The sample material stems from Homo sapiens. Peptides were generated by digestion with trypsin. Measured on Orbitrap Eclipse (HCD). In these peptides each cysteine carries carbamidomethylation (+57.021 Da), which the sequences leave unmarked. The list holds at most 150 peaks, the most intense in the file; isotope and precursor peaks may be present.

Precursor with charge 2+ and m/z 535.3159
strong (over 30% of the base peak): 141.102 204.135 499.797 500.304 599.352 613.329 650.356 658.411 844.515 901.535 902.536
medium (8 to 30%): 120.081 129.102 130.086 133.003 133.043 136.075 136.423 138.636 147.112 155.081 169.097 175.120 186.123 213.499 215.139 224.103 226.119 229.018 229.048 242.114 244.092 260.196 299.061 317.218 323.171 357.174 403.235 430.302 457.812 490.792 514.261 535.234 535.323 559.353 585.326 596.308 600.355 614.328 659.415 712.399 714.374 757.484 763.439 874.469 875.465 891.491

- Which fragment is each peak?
  y(1) at 147.112, y(2) at 204.135, y(3) at 317.218, y(4) at 430.302, y(6) at 658.411, y(7) at 757.484, y(8) at 844.515, y(9) at 901.535, y(10)(2+) at 499.797, b(2) at 169.097, b(3) at 226.119, y(1)-18 at 129.102, y(1)-17 at 130.086, y(2)-18 at 186.123, y(10)-18(2+) at 490.792, a(2) at 141.102, internal-PG at 155.081, internal-PGS-18 at 224.103, internal-PGS at 242.114, y(10)(2+) 13C at 500.304, y(6) 13C at 659.415, y(9) 13C at 902.536

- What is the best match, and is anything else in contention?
  1) APGSVVELLGK: 99%
Likely interfering peptide: KQQEVVQIDQFLK/3 at m/z 534.97, with y(2) at 260.196, b(4) at 514.261, y(4) at 535.323, b(5) at 613.329, b(6) at 712.399, y(6) at 763.439, y(7) at 891.491